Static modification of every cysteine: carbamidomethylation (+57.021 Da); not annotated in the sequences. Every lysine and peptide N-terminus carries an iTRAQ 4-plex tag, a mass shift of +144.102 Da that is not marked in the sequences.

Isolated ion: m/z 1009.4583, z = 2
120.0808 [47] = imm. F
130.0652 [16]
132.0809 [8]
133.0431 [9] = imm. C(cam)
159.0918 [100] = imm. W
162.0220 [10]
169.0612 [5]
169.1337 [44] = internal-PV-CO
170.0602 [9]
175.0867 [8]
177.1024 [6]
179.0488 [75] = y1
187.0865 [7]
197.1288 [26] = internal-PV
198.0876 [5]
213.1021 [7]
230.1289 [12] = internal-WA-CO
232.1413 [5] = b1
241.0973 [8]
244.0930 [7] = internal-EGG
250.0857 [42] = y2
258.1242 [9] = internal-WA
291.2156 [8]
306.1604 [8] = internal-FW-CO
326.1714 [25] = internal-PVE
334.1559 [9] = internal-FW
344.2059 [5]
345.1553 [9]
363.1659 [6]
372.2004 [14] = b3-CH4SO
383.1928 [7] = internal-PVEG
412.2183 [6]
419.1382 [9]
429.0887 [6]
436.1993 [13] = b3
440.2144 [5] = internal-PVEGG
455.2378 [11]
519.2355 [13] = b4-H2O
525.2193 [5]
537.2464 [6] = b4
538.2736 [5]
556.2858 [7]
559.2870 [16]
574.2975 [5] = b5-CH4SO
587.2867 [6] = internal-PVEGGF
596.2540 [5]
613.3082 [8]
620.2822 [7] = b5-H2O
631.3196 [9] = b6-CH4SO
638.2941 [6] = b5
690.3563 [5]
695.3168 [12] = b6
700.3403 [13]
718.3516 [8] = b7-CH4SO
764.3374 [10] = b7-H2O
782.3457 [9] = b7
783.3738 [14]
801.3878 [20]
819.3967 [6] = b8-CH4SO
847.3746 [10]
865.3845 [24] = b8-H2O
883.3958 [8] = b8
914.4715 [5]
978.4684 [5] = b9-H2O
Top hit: SGM(ox)TTGSTLPVEGGFWAC
Est. probability: 99%
Modified residues: oxidation on M3
Molecular formula: C84[13C]3H132N21[15N]O29S2
Error: -1.1 ppm
From protein: L-xylulose reductase (DCXR, Q7Z4W1)
Location: 227-244
Species: Homo sapiens
Observed mass: 2016.902 Da
Residues whose order the peaks leave open: G2-M3, L9-W16

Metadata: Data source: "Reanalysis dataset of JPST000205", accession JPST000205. organism=Homo sapiens. Sample conditions: strain: HCT116; material: cells; health: colorectal cancer; itraq mix: metastatic clone (116, 117) vs non-metastatic parent clone (114, 115). Digestion enzyme: trypsin. Measurements were performed with LTQ Orbitrap Velos as the instrument.